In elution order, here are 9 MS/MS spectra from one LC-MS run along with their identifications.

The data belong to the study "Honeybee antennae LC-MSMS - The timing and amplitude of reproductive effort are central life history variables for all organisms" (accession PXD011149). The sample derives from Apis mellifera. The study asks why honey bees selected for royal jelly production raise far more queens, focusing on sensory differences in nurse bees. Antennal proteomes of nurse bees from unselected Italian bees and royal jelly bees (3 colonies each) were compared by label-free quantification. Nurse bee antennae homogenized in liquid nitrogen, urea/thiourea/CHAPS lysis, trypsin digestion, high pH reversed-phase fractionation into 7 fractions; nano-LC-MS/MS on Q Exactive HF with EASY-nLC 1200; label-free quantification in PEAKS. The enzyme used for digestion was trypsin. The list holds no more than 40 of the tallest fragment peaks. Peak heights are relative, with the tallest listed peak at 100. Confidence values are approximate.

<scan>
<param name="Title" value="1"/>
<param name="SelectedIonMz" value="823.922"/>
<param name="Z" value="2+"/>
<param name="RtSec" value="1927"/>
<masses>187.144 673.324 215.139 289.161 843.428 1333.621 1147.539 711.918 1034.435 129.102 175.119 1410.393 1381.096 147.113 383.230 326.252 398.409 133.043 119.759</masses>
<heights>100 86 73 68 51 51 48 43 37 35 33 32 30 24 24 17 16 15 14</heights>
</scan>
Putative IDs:
- TIVSVIESDNKGDNR (prob. 0.90)
Modified residues: none
Calculated mass: 1645.8271 Da
Cleavages seen: 6 of 14
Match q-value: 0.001
Source protein: Microtubule-associated protein futsch isoform X1 (LOC409051, A0A7M7L2Y3)
Organism: Apis mellifera
What each peak is:
mz,ion
175.119,y1
289.161,y2
1034.435,y9
1147.539,y10
1333.621,y12
215.139,b2
383.230,b4-H2O
187.144,a2

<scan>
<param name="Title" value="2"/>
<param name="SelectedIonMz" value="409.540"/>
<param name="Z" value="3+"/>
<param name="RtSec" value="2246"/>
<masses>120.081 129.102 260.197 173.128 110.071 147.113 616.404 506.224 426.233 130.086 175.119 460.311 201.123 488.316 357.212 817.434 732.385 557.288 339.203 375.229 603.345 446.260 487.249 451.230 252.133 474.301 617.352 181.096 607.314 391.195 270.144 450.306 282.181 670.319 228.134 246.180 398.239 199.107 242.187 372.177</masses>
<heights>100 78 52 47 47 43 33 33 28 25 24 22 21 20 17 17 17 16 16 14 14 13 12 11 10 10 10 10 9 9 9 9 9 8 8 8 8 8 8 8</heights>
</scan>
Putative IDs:
- KFDDFQADLK (prob. 0.99)
Modified residues: none
Calculated mass: 1225.5979 Da
Cleavages seen: 5 of 9
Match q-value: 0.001
Source protein: Spectrin alpha chain isoform X1 (551291, A0A7M7IGA1)
Organism: Apis mellifera
What each peak is:
mz,ion
147.113,y1
260.197,y2
446.260,y4
391.195,b3
506.224,b4
129.102,y1-H2O
130.086,y1-NH3
242.187,y2-H2O
357.212,y3-H2O
557.288,y5-NH3
120.081,F immonium

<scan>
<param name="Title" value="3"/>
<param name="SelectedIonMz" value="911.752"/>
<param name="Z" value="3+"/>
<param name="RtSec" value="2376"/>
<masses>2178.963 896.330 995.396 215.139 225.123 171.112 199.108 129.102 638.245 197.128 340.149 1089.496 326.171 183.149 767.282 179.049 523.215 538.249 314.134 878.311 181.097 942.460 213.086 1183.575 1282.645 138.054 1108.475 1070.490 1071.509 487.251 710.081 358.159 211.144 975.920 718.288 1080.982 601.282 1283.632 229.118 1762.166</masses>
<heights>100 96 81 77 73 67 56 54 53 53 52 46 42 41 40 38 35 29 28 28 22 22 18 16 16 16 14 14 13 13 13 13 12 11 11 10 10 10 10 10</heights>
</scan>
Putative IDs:
- ELDPTPIDSGKDTQQLVEEDKSEC(cam) (prob. 0.90)
Modified residues: carbamidomethylation on C24
Calculated mass: 2732.2334 Da
Cleavages seen: 9 of 23
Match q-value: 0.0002
Source protein: Low-density lipoprotein receptor-related protein 2 isoform X1 (LOC552358, A0A7M7MMM4)
Organism: Apis mellifera
What each peak is:
mz,ion
179.049,y1
523.215,y4
638.245,y5
767.282,y6
896.330,y7
995.396,y8
1108.475,y9
1089.496,y19^2
358.159,b3
878.311,y7-H2O
975.920,y17-NH3^2
1080.982,y19-NH3^2
225.123,b2-H2O
340.149,b3-H2O
538.249,b5-H2O
215.139,a2
171.112,internal PT-CO
181.097,internal PT-H2O
183.149,internal PI-CO
199.108,internal PT
211.144,internal PI
213.086,internal DP
229.118,internal LD
314.134,internal DPT
326.171,internal LDP

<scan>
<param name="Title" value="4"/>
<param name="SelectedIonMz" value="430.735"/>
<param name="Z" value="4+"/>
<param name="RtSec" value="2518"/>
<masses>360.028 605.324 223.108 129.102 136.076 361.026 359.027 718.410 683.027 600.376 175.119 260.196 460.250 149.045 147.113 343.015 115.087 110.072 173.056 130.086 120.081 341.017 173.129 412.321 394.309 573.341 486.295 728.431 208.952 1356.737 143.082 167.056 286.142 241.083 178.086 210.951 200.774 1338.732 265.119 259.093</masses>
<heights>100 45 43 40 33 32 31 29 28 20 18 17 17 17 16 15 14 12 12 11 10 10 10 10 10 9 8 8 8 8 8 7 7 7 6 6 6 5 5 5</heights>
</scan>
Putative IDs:
- ISYEEELKKNPELK (prob. 0.90)
Modified residues: none
Calculated mass: 1718.9091 Da
Cleavages seen: 5 of 13
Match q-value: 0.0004
Source protein: Uncharacterized protein LOC413056 (LOC413056, A0A7M7MY60)
Organism: Apis mellifera
What each peak is:
mz,ion
147.113,y1
260.196,y2
486.295,y4
728.431,y6
1356.737,y11
129.102,y1-H2O
130.086,y1-NH3
1338.732,y11-H2O
173.129,a2
136.076,Y immonium

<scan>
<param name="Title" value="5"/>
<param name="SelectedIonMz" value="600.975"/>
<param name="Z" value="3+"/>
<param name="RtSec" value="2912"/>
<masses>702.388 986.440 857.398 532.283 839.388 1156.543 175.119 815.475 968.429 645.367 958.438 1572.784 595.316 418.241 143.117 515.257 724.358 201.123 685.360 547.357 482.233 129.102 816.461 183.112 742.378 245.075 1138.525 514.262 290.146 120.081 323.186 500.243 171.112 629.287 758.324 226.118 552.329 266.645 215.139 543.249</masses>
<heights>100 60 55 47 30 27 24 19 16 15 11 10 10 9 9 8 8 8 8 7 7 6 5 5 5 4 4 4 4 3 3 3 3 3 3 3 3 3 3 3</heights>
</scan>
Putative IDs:
- EVDRLEDELGINKDR (prob. 0.99)
Modified residues: none
Calculated mass: 1799.9014 Da
Cleavages seen: 11 of 14
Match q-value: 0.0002
Source protein: Tropomyosin-1 (408414, A0A7M7GLV1)
Organism: Apis mellifera
What each peak is:
mz,ion
175.119,y1
290.146,y2
418.241,y3
532.283,y4
266.645,y4^2
645.367,y5
323.186,y5^2
702.388,y6
815.475,y7
1572.784,y13
500.243,b4
742.378,b6
857.398,b7
986.440,b8
1156.543,b10
515.257,y4-NH3
685.360,y6-NH3
482.233,b4-H2O
595.316,b5-H2O
724.358,b6-H2O
839.388,b7-H2O
968.429,b8-H2O
1138.525,b10-H2O
201.123,a2
143.117,internal LG-CO
171.112,internal LG
245.075,internal ED
514.262,internal DRLE

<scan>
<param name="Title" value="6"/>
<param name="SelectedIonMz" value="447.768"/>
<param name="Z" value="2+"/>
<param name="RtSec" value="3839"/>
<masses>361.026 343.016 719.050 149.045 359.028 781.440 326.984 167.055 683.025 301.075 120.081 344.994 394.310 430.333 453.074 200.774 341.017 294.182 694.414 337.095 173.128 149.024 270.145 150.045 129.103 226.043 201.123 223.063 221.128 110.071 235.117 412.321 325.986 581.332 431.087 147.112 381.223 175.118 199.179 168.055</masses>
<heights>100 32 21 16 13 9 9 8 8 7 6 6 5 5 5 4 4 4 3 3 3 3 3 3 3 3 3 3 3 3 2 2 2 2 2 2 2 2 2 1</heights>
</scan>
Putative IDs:
- ISLSSLFK (prob. 0.90)
Modified residues: none
Calculated mass: 893.5222 Da
Cleavages seen: 5 of 7
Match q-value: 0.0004
Source protein: Fasciclin-3 isoform X1 (LOC724243, A0A7M7MS10)
Organism: Apis mellifera
What each peak is:
mz,ion
147.112,y1
294.182,y2
581.332,y5
694.414,y6
781.440,y7
201.123,b2
129.103,y1-H2O
173.128,a2
120.081,F immonium

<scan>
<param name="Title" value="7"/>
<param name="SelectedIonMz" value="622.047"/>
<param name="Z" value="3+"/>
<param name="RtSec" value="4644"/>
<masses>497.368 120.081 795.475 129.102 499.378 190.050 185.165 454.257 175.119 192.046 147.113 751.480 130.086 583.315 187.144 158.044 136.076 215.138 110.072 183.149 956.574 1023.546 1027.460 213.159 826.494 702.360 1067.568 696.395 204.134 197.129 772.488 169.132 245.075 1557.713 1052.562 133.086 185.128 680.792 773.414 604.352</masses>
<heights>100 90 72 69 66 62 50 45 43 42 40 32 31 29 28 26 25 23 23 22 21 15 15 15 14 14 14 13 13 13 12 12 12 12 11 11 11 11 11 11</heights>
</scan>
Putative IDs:
- VLITRPDIPSTALNLLK (prob. 0.90)
Modified residues: none
Calculated mass: 1863.1193 Da
Cleavages seen: 6 of 16
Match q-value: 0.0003
Source protein: Glyoxylate reductase/hydroxypyruvate reductase (551667, A0A7M7GAM7)
Organism: Apis mellifera
What each peak is:
mz,ion
147.113,y1
187.144,y3^2
772.488,y7
956.574,y9
826.494,y15^2
213.159,b2
795.475,b7
129.102,y1-H2O
130.086,y1-NH3
185.165,a2

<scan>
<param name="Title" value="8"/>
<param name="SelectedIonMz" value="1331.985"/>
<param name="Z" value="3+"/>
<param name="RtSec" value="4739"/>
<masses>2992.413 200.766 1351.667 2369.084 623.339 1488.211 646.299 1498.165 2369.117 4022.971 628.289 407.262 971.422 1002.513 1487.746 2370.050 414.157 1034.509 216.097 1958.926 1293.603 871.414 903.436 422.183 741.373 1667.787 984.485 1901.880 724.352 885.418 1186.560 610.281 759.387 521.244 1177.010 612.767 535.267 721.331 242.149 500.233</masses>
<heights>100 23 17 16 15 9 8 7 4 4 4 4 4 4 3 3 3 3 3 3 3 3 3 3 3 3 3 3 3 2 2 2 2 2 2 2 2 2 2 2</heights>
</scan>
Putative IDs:
- LTSESQISGVPPIVTDGPGAEGPHTNTPGLLSYAEVC(cam)SR (prob. 0.90)
Modified residues: carbamidomethylation on C37
Calculated mass: 3992.9426 Da
Cleavages seen: 13 of 38
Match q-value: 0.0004
Source protein: Chitinase-like protein EN03 isoform X1 (LOC413324, A0A7M7IRR6)
Organism: Apis mellifera
What each peak is:
mz,ion
422.183,y3
521.244,y4
721.331,y6
971.422,y8
1351.667,y12
1667.787,y15
1901.880,y17
1958.926,y18
1293.603,y25^2
2992.413,y29
646.299,b6
759.387,b7
903.436,b9
1002.513,b10
1487.746,y29-H2O^2
1488.211,y29-NH3^2
500.233,b5-H2O
628.289,b6-H2O
741.373,b7-H2O
885.418,b9-H2O
984.485,b10-H2O
216.097,internal SQ
242.149,internal QI
407.262,internal VPPI
623.339,internal PPIVTD

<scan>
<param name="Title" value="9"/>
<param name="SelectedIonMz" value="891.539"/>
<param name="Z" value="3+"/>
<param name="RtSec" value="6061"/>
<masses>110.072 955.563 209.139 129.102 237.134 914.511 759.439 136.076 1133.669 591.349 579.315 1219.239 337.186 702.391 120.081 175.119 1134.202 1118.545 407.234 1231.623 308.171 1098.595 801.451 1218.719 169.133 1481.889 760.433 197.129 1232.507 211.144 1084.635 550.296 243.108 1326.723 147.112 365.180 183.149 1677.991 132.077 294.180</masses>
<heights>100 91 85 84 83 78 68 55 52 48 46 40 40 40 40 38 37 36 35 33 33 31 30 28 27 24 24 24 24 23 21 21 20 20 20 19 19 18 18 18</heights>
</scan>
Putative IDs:
- HVAVPVERPVPVPIKVPVPAPYAIK (prob. 0.90)
Modified residues: none
Calculated mass: 2671.5941 Da
Cleavages seen: 8 of 24
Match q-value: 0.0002
Source protein: Tetra-peptide repeat homeobox protein 1 (100578625, A0A7M7GBH3)
Organism: Apis mellifera
What each peak is:
mz,ion
147.112,y1
591.349,y5
759.439,y7
955.563,y9
1133.669,y21^2
1218.719,y23^2
237.134,b2
308.171,b3
407.234,b4
1084.635,b10
129.102,y1-H2O
209.139,a2
169.133,internal VP-CO
183.149,internal PI-CO
197.129,internal VP
211.144,internal PI
294.180,internal PVP
110.072,H immonium
136.076,Y immonium